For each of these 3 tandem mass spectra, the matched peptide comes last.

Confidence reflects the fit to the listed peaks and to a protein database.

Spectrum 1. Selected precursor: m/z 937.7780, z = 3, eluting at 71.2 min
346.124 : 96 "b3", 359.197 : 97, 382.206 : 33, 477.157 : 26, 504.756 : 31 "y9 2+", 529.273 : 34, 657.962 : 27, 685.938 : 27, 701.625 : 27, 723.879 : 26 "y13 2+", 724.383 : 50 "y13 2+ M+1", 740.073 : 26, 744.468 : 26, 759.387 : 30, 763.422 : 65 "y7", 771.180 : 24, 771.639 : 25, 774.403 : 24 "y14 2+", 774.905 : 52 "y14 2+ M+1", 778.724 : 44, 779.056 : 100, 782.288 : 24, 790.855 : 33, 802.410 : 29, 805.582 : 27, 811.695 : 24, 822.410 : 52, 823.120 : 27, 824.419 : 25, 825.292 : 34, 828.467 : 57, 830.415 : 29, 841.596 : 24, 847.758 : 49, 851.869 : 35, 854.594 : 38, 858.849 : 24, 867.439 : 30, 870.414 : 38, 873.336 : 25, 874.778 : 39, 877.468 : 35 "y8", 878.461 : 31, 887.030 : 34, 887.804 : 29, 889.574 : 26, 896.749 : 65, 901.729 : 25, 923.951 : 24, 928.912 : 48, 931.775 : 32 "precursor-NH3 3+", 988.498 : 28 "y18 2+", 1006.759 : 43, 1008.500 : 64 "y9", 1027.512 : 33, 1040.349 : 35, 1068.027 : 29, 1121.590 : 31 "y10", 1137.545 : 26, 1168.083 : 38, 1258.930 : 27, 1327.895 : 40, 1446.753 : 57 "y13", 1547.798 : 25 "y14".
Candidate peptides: {"TEDMPFNEEGITPDLIMNPHAVPSR with an M+1 precursor": "strong, 90%"}

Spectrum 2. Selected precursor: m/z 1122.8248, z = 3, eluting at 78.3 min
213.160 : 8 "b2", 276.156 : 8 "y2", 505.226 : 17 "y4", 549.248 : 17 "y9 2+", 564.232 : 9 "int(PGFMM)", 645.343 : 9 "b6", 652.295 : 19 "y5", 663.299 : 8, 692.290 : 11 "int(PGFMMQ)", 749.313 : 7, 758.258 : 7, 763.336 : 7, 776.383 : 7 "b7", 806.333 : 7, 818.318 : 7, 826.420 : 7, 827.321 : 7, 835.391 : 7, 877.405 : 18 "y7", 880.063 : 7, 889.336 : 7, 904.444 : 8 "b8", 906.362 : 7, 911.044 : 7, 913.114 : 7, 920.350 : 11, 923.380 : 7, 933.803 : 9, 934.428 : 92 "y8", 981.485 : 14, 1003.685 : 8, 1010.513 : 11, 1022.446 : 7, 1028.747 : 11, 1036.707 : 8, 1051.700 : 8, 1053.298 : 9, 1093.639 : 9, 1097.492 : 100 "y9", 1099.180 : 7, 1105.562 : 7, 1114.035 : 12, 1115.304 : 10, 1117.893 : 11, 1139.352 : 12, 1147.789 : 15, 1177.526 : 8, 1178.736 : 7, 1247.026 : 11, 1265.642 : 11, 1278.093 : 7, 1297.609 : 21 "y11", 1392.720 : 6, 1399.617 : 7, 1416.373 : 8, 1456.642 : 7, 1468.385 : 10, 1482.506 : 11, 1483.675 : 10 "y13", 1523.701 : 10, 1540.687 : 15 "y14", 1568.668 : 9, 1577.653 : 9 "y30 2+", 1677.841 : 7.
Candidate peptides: {"VIPGFMMQGGDFTN(deam)GDGTGGESIYGPQFNDEK": "strong, 90%"}

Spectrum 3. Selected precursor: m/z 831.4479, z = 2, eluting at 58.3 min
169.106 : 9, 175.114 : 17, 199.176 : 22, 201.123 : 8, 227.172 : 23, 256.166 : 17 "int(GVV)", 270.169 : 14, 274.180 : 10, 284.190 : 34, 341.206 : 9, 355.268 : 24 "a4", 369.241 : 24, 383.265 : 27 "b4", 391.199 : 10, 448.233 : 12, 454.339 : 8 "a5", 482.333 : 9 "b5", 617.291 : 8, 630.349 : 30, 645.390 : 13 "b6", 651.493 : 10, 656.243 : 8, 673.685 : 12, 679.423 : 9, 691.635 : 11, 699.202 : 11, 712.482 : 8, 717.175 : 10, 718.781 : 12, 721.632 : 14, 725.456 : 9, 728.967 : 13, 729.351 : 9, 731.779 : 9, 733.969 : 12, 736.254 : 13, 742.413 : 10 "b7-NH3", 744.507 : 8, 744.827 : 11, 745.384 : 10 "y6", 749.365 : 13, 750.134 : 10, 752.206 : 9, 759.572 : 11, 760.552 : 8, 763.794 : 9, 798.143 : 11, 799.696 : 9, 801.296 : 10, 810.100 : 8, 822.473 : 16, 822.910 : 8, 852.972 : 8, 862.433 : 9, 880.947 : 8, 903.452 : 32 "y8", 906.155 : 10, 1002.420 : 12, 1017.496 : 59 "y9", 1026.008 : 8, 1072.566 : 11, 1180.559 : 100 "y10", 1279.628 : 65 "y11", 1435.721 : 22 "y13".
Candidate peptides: {"LLGVVYNASN(deam)NELVR": "strong, 90%", "LLGVVYNASNN(deam)ELVR": "very weak, 5%"}
The peaks do not settle the modification site.

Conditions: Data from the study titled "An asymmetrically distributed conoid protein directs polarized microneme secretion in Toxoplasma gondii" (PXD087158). In terms of species, the sample is from Toxoplasma gondii ME49. Sample conditions: extract: streptavidin enrichment of biotinylated proteins, in-gel tryptic digest. Proteins were cut into peptides with trypsin.